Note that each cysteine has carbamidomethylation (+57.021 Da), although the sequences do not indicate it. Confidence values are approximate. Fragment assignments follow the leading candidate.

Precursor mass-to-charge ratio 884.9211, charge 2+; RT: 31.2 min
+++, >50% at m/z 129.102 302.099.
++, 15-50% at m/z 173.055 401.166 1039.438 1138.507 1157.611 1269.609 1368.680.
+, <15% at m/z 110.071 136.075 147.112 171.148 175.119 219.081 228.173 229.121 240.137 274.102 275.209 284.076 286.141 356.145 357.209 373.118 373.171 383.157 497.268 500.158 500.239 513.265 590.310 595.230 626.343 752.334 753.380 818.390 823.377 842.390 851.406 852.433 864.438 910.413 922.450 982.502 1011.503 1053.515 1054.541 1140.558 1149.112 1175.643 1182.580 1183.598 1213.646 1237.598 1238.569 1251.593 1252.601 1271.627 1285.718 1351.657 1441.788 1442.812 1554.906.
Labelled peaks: 497.268 (y4), 753.380 (y6 +QQ), 982.502 (y8 +TQ), 1053.515 (y9 +A), 1182.580 (y10 +E), 1269.609 (y11 +S), 1368.680 (y12 +V), 173.055 (b2 +DG), 302.099 (b3 +E), 401.166 (b4 +V), 500.239 (b5 +V), 864.438 (y7-NH3), 1251.593 (y11-H2O), 1252.601 (y11-NH3), 1351.657 (y12-NH3), 818.390 (y15-H2O++), 383.157 (b4-H2O), 274.102 (a3), 373.171 (a4), 286.141 (int(GEV)), 110.071 (imm(H))
Candidate sequences: {"DGEVVSEATQQQHEVL": 0.99}
PTMs: none | Elemental formula: C73H117N21O30 | Calculated monoisotopic mass: 1767.8275 Da | Mass error: +0.1 ppm | Bond coverage: 9 of 15 | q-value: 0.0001 | Protein match: Desmin (DES, O62654) | Location: 455-470

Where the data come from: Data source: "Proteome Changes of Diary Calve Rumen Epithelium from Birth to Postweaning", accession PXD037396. The sample was taken from Bos taurus. Conditions of this sample: strain: Holstein; material: rumen epithelium. The protein sample was treated with trypsin for digestion. The spectra come from Q Exactive HF, and fragmentation was by HCD.